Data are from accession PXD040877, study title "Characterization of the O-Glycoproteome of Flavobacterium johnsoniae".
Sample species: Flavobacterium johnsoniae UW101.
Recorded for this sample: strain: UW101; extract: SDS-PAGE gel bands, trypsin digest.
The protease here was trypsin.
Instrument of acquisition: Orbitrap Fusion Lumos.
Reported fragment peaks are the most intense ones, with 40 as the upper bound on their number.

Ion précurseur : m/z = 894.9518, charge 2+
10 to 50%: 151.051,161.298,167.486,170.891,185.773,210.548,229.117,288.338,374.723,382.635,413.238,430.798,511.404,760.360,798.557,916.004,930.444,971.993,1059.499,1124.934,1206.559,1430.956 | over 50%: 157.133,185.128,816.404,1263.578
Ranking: {"AILDLGFENPSEVQEK": 0.90}
Modifications: none
Molecular formula: C79H125N19O28
Calculated mass: 1787.8941 Da
Error: -2.8 ppm
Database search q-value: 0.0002
Measured neutral mass: 1787.889 Da
Interpreted peaks: 157.13 = a2, 185.13 = b2, 229.12 = int. LD, 413.24 = b4, 816.40 = y7, 930.44 = y8, 1059.50 = y9, 1206.56 = y10, 1263.58 = y11